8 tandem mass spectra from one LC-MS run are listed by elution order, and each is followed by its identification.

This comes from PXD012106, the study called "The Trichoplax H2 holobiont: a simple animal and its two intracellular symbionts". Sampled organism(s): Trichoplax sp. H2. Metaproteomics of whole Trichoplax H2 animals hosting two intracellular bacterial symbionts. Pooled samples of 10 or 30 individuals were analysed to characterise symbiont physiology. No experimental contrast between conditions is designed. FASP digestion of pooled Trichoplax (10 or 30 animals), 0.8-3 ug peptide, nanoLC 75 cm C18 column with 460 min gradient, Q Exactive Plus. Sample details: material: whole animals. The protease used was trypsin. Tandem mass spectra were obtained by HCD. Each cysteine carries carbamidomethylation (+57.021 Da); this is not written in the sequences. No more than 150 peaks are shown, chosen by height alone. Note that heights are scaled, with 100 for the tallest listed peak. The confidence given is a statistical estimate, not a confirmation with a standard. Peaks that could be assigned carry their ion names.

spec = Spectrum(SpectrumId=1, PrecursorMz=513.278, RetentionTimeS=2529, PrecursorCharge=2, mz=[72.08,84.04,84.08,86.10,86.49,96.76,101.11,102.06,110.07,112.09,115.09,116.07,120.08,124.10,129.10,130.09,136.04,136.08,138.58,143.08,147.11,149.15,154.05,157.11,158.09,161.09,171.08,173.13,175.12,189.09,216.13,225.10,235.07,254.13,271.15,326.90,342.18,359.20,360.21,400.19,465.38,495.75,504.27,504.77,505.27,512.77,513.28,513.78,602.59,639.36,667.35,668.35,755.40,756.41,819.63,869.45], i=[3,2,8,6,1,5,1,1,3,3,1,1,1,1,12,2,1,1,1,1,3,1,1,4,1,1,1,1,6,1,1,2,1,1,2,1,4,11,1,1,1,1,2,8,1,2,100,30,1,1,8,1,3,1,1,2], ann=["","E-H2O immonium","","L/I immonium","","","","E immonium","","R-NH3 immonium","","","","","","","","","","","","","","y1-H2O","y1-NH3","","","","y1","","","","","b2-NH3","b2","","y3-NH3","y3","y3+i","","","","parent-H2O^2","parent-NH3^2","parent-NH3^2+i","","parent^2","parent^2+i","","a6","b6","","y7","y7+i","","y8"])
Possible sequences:
- RNPIGEPSR (near certain)
PTMs: none
Explained intensity: 76%
Bond coverage: 4 of 8
Order not fixed by the main ion series: P3-E6, P7-S8

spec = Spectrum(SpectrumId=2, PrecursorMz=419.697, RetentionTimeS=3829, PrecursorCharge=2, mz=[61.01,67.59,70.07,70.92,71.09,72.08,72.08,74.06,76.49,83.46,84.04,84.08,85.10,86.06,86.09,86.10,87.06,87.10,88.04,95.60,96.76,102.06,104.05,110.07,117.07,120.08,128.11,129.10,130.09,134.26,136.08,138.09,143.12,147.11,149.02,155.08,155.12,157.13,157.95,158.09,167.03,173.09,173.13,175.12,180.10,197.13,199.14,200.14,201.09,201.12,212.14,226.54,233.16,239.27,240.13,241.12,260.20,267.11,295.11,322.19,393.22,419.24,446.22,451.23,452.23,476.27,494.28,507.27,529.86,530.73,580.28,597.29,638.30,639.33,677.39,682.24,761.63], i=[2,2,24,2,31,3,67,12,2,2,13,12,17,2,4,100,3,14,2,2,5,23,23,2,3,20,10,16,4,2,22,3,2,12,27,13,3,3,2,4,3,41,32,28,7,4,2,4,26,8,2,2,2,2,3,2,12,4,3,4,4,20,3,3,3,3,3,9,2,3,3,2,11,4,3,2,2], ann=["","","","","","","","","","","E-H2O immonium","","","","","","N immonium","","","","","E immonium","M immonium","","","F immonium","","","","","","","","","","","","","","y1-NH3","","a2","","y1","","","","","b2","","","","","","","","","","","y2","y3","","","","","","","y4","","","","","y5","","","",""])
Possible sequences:
- AEMNAFR (near certain)
PTMs: none
Explained intensity: 26%
Bond coverage: 5 of 6
Order not fixed by the main ion series: A1-E2

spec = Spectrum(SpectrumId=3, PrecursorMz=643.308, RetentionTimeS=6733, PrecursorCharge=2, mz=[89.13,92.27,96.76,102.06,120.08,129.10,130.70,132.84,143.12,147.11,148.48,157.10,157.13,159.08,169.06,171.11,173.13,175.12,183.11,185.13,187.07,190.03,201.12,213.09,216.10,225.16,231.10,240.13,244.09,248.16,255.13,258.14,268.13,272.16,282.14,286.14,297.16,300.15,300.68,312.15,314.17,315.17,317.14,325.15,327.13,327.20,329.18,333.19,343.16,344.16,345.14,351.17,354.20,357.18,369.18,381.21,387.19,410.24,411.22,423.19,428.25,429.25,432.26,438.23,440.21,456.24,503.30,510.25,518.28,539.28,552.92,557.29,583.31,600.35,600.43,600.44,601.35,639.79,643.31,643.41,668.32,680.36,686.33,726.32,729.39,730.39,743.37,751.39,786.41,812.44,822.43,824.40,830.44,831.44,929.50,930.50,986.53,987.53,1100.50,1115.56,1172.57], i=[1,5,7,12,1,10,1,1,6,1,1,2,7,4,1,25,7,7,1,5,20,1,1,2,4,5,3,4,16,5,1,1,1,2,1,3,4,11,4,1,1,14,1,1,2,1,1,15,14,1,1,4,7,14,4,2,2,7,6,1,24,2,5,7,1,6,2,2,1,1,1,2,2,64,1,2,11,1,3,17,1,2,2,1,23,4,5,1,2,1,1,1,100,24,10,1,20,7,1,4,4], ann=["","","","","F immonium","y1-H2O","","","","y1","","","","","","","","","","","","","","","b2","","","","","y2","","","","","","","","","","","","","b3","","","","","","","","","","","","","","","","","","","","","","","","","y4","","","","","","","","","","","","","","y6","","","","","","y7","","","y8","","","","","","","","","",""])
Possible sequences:
- TNTM[+15.9949]AAGIFDTK (very likely)
PTMs: oxidation on M4
Explained intensity: 4%
Bond coverage: 8 of 11
Order not fixed by the main ion series: T1-N2, G7-I8, F9-D10

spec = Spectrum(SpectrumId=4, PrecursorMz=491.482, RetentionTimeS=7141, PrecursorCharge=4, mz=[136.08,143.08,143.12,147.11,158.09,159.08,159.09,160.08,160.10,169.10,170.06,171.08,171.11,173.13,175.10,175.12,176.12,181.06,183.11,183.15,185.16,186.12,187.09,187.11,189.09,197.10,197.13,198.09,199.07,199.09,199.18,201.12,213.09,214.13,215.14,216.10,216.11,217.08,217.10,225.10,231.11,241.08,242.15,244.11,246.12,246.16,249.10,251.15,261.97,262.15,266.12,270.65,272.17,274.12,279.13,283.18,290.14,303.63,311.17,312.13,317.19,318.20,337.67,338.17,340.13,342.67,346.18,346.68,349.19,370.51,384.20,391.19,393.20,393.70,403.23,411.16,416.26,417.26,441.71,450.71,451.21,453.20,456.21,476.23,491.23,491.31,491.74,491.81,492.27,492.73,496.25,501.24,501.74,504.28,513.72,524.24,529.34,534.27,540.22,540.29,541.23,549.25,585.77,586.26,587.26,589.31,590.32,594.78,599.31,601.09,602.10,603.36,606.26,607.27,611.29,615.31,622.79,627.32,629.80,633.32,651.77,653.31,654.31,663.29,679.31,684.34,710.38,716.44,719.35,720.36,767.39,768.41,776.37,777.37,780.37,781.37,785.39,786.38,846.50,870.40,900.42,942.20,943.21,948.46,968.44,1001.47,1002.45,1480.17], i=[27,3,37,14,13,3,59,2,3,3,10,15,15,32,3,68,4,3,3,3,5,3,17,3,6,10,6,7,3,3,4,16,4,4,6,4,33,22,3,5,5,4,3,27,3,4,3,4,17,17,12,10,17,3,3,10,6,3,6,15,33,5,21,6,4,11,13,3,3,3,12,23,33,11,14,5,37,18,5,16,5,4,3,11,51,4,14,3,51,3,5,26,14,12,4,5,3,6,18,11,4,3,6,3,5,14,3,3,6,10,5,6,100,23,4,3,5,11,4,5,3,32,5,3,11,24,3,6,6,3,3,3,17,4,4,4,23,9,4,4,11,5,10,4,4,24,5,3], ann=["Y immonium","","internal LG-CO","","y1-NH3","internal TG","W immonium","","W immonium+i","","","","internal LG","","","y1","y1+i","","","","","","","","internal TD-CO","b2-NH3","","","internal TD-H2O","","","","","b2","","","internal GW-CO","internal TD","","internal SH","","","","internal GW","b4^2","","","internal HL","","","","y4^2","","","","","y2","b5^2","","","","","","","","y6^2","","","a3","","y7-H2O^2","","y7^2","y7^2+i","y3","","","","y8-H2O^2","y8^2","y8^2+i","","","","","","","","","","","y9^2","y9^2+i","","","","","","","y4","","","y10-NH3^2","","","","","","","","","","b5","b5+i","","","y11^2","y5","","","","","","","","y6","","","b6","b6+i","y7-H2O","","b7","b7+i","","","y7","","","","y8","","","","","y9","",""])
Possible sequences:
- GRYNDLGWTDTGSHLDR (near certain)
PTMs: none
Explained intensity: 48%
Bond coverage: 14 of 16
Order not fixed by the main ion series: G1-R2, Y3-N4

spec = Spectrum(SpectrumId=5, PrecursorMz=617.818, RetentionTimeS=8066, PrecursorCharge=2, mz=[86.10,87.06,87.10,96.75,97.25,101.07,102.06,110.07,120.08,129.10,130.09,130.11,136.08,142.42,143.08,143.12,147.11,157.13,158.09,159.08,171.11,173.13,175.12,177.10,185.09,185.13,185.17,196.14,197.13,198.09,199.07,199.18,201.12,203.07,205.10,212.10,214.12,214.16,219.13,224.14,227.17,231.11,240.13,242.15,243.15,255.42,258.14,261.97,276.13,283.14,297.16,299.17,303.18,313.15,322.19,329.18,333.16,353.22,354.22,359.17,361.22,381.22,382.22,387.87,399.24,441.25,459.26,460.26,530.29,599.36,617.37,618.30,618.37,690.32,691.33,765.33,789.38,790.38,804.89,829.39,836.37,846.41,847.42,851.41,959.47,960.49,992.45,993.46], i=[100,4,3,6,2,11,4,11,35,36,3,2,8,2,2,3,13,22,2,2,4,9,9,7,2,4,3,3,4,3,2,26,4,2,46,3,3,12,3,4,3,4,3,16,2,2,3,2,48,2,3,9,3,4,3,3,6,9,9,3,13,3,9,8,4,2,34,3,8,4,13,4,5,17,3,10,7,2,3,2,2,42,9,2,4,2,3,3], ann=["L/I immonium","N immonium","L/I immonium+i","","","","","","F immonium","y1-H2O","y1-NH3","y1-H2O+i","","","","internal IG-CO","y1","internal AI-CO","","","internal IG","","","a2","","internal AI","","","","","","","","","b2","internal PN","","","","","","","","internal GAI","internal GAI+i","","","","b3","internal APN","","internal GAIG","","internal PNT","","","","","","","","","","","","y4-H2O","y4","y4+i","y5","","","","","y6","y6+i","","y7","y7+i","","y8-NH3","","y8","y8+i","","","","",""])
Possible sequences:
- FGAIGVCAPNTK (near certain)
PTMs: only the fixed ones
Explained intensity: 63%
Bond coverage: 8 of 11
Order not fixed by the main ion series: F1-G2, P9-T11

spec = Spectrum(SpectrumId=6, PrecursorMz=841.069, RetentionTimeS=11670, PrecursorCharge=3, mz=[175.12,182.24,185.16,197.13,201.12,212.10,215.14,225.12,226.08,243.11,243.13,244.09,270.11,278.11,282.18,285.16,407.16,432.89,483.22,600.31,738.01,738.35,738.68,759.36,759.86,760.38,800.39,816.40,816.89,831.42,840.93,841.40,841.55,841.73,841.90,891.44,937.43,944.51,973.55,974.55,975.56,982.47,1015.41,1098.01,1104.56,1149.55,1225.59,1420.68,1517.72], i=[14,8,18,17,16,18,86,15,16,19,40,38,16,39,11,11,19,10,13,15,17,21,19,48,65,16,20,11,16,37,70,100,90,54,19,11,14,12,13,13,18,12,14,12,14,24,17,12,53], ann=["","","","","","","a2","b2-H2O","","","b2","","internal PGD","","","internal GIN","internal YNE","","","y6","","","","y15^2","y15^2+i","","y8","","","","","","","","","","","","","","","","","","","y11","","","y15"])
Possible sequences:
- EIYNEAGINPGDVSYVEAHGTGTK (very likely)
PTMs: none
Explained intensity: 32%
Bond coverage: 5 of 23
Order not fixed by the main ion series: E1-I2, Y3-N9, P10-V13, S14-V16, E17-A18, H19-K24

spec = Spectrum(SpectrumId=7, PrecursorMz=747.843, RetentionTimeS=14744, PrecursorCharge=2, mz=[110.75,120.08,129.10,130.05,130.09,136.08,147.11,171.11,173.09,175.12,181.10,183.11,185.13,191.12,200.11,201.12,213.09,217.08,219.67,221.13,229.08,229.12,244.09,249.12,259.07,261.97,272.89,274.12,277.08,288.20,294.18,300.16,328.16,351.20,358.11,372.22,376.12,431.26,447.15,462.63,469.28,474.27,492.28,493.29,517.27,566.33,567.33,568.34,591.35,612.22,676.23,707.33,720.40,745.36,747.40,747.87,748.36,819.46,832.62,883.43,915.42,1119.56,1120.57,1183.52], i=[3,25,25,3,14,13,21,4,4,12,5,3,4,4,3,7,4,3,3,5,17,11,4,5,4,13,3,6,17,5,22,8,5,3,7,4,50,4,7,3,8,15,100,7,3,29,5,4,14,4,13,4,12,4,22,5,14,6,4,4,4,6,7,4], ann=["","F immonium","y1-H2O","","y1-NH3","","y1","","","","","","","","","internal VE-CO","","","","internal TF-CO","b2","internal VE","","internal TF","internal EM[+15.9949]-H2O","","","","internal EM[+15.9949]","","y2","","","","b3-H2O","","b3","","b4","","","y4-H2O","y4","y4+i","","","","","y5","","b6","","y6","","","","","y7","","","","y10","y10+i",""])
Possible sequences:
- [+42.0106]-GEM[+15.9949]ANDVEVPTFK (near certain)
PTMs: acetylation on the N-terminus and oxidation on M3
Explained intensity: 63%
Bond coverage: 9 of 12
Order not fixed by the main ion series: G1-E2, N5-D6, P10-T11

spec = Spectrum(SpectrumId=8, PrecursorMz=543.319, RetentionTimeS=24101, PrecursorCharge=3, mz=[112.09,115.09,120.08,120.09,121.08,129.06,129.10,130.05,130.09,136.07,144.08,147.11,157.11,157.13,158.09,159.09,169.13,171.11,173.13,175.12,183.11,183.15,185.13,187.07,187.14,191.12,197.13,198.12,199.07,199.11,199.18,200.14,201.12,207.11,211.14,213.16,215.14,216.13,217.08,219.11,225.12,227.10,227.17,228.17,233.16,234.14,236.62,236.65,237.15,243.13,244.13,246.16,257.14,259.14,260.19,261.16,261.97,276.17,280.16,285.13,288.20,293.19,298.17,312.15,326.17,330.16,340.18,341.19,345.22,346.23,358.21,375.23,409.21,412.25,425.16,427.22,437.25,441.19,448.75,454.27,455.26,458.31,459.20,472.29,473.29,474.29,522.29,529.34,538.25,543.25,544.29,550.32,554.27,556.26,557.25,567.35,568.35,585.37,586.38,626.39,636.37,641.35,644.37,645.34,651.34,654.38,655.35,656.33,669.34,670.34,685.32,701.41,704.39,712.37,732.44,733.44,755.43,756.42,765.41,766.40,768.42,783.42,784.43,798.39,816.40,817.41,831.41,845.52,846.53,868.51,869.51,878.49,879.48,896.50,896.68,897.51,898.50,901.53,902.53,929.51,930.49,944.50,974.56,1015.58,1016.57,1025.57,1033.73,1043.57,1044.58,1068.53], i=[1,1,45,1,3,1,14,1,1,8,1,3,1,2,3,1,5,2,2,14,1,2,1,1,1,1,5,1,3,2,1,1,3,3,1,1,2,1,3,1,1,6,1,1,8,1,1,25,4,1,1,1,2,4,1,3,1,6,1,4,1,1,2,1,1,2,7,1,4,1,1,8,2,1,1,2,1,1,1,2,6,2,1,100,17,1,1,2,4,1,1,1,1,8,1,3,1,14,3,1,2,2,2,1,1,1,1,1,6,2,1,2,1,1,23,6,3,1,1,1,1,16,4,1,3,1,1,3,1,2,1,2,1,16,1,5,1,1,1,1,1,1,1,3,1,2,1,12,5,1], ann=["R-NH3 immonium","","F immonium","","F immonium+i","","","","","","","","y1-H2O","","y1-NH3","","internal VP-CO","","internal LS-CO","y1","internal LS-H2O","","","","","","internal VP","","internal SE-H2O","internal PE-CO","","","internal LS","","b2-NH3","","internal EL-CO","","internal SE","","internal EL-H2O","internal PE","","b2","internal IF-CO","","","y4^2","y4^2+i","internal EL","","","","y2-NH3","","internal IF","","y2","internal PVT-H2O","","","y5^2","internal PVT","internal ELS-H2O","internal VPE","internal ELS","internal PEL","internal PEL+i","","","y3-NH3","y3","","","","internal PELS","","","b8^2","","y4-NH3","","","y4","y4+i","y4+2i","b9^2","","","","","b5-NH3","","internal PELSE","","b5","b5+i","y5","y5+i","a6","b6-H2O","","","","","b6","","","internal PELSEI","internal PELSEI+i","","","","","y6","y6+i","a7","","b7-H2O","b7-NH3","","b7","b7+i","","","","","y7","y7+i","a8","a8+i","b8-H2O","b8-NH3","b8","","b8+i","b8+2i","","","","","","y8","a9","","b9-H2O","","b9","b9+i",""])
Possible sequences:
- KVPELSEIFIPVTR (near certain)
PTMs: none
Explained intensity: 81%
Bond coverage: 10 of 13
Order not fixed by the main ion series: K1-V2, P3-L5